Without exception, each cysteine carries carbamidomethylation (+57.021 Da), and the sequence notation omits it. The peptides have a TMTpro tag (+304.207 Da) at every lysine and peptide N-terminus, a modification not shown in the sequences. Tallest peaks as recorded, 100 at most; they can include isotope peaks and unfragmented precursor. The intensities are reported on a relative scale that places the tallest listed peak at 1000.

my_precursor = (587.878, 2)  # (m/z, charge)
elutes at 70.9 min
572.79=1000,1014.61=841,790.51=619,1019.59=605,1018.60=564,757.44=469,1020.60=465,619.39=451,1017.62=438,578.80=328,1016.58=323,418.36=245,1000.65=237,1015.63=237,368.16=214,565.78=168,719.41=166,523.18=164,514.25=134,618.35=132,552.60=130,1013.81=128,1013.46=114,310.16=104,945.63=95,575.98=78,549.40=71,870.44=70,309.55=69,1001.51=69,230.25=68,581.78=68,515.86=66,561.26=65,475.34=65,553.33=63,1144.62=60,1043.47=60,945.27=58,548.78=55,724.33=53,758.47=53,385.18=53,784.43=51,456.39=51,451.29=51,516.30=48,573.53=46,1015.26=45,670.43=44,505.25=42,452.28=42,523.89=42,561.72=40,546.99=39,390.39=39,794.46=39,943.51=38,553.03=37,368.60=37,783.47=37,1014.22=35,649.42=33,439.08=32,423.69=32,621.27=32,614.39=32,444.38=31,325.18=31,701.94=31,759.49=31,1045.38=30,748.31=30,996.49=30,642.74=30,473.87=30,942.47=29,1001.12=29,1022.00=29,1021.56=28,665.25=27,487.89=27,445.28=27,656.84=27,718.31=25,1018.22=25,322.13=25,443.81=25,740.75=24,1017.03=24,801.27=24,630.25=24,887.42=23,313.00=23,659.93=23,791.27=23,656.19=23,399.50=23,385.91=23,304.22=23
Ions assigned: 385.18 (y3 +PIR), 456.39 (y4 +A), 670.43 (y6 +TL), 757.44 (y7 +S), 418.36 (b1 +L), 505.25 (b2 +S), 719.41 (b4 +TL), 790.51 (b5 +A), 1000.65 (b7 +PI), 368.16 (y3-NH3), 390.39 (a1), 578.80 (precursor-H2O++), 758.47 (y7 isotope)
Matches:
1. LSTLAPIR (confidence 0.98)
Elemental formula: C47[13C]7H96N12[15N]2O14
Share of listed intensity explained: 23%
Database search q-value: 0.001
Protein: DUF2252 domain-containing protein (KY5_4104, A0A291QBX7)
Position in protein: 86-93
Species: Streptomyces formicae
Neutral mass: 1173.741 Da
Residues the ladder does not order: T3-L4, P6-I7

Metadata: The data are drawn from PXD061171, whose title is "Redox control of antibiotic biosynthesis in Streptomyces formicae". The sample derives from Streptomyces formicae. Proteins were proteolysed with trypsin. Spectra were acquired by CID fragmentation; the instrument was Orbitrap Eclipse. Expect fragment mass errors of up to 0.5 m/z.